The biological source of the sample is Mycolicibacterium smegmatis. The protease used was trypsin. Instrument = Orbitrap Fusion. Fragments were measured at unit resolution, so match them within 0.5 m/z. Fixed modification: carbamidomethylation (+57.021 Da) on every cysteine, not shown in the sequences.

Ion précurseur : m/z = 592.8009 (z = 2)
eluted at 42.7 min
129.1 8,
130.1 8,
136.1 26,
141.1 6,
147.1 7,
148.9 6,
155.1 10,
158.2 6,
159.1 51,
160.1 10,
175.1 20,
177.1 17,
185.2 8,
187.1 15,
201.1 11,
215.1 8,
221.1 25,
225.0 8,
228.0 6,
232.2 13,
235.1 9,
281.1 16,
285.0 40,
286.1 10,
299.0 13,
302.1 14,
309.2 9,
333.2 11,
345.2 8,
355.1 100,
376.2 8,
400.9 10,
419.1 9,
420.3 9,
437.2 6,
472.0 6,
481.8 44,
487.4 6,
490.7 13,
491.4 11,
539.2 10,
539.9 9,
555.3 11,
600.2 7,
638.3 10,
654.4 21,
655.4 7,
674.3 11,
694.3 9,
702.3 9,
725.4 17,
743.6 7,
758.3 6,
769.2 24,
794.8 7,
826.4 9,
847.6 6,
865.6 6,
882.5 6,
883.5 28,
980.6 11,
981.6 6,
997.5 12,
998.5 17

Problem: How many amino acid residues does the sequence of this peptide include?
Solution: 12 residues in total.

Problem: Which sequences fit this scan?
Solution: GFPGTSVYGATK
Est. probability: 0.99

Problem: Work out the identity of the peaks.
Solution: y10-H2O^2 at 481.8, y9 at 883.5, Imm-Y at 136.1, y7 at 725.4, a2 at 177.1, b2-H2O at 187.1, b3 at 302.1, y10^2 at 490.7, y10 at 980.6, y6 at 638.3, y5 at 539.2, y8 at 826.4, y1-H2O at 129.1, y4 at 376.2, y1 at 147.1, y10 13C at 981.6, y9-H2O at 865.6

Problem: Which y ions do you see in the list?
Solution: y1, y4, y5, y6, y7, y8, y9 and y10.